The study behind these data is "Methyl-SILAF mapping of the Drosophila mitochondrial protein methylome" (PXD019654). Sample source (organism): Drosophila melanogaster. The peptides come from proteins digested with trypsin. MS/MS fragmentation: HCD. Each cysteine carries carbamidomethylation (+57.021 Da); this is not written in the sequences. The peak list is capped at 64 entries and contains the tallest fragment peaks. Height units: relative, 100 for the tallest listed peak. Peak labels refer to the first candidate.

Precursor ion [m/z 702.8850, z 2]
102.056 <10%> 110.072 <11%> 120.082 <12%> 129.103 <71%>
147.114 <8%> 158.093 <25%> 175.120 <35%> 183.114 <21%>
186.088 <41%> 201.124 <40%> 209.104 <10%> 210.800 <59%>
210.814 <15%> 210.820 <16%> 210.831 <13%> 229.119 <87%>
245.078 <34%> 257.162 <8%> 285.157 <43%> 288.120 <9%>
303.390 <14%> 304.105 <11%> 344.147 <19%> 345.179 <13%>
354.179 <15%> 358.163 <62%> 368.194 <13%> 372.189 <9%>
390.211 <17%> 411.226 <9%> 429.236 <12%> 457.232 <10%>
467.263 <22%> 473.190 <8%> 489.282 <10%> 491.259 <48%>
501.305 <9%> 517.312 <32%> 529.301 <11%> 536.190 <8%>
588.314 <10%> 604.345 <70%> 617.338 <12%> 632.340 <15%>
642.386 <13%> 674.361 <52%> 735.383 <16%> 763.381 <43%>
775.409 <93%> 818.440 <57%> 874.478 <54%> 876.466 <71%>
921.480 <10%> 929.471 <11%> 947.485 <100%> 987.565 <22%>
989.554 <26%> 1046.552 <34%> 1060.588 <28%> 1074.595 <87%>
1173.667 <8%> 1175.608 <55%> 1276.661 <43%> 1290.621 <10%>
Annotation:
| m/z | ion |
|---|---|
| 158.093 | y1-NH3+ |
| 175.120 | y1+ |
| 288.120 | int(TDA) |
| 345.179 | b3+ |
| 501.305 | a5+ |
| 517.312 | y4+ |
| 529.301 | b5+ |
| 588.314 | y10++ |
| 632.340 | y5+ |
| 642.386 | b6+ |
| 763.381 | y6+ |
| 876.466 | y7+ |
| 989.554 | y8+ |
| 1060.588 | y9+ |
| 1175.608 | y10+ |
| 1276.661 | y11+ |
Rank 1: KTDALLMDTLQR
Reliability: 99%
Modified residues: none | Formula: C59H105N17O20S | Theoretical neutral mass: 1403.7442 Da | Share of listed intensity explained: 24% | Cleavages seen: 9 of 11 | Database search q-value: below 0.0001 | Protein match: Tetraspanin (Tsp42Ed, Q7JWV7) | Position in protein: 126-137 | Taxon: Drosophila melanogaster
Probably mixed in: LDEVEDVLTTNR (2+), giving b2+ 229.119, b3+ 358.163, y3+ 390.211, b4+ 457.232, y4+ 491.259, y5+ 604.345, y7+ 818.440, y8+ 947.485, y9+ 1046.552, y11+ 1290.621